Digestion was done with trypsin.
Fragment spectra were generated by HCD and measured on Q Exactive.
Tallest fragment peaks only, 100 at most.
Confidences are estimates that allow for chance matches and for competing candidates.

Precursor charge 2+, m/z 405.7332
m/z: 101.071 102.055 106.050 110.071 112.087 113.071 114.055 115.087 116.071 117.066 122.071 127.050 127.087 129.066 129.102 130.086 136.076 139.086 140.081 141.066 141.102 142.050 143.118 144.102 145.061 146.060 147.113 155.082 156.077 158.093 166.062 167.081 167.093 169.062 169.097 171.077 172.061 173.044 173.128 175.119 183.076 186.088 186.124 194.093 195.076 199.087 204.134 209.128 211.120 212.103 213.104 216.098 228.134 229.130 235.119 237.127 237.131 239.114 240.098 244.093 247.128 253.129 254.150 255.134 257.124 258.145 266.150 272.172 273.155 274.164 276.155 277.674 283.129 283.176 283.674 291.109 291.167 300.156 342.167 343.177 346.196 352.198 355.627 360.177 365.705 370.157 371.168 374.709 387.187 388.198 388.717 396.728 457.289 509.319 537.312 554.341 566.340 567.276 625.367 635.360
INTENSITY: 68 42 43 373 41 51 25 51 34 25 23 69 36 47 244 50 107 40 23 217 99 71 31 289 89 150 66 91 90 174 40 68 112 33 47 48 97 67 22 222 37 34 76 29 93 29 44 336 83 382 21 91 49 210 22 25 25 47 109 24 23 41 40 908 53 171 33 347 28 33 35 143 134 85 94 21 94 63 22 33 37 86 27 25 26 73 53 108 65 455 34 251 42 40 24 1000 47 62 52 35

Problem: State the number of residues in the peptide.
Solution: 7 amino acid residues.

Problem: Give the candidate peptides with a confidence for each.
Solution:
- QGAPK[+57.0215]PR 0.90

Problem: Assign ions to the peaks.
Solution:
101.07 a_1
112.09 Imm-R-NH3
158.09 a_2
169.06 b_2-NH3
175.12 y_1
186.09 b_2
229.13 a_3
239.11 b_3-H2O
240.10 b_3-NH3
257.12 b_3
272.17 y_2
277.67 y_4 2+
396.73 parent-H2O 2+
457.29 y_3
537.31 y_4-NH3
554.34 y_4